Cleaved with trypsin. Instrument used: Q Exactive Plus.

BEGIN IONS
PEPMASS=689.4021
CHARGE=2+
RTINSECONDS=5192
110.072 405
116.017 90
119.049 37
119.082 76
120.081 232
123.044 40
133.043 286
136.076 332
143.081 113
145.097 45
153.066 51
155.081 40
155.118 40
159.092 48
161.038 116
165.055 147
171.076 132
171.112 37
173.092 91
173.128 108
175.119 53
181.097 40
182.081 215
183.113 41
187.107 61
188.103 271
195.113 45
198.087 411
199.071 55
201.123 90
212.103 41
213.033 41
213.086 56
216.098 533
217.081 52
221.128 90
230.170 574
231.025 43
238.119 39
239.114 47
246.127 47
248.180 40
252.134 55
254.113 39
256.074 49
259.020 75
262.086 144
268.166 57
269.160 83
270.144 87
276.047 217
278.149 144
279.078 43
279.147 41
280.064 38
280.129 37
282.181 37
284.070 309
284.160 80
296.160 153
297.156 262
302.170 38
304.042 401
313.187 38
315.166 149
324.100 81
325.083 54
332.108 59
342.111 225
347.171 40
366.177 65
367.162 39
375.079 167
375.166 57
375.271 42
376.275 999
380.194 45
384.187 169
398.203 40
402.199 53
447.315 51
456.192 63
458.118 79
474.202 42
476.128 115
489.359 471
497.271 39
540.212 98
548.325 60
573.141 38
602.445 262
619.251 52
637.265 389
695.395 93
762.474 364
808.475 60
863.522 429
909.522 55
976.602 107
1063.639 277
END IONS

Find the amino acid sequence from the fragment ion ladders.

In neutral form, the 2+ precursor at m/z 689.4021 has a mass of 1376.790 Da.

The y ions, taken from the C-terminus, build up from water plus a proton (19.018):
y1 376.275: +357.257 = K(+229.16)
y2 489.359: +113.084 = L/I
y3 602.445: +113.086 = L/I
y4 762.474: +160.029 = C(+57.02)
y5 863.522: +101.048 = T
y6 976.602: +113.080 = L/I
y7 1063.639: +87.037 = S
Step from the last y ion to MH+: 314.16 = a stretch of undetermined residues

b series, read from the N-terminus, beginning at a proton (1.007):
b2 216.098: +215.091 = a gap that could be N + T, or Q + S
b3 315.166: +99.068 = V
b4 402.199: +87.033 = S

These steps get as far as (215.091 Da)VSLTC[+57.0215]LLK[+229.1629], leaving the gaps open. Each L may be isoleucine.

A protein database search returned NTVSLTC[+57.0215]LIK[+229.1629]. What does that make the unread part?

NT weighs 215.091, for the gap of 215.091.
The peptide's calculated mass is 1376.790 Da.

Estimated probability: 99%
Fragment matches:
376.275  y1
230.170  whole tag
216.098  b2
489.359  y2
863.522  y5
198.087  b2-H2O
762.474  y4
133.043  Imm-C(cam)
1063.639  y7
188.103  a2
297.156  b3-H2O
602.445  y3
384.187  b4-H2O
315.166  b3
976.602  y6
284.160  SLT-H2O internal
375.166  LTC[+57.0215] internal
199.071  b2-NH3
402.199  b4
497.271  b5-H2O
302.170  SLT internal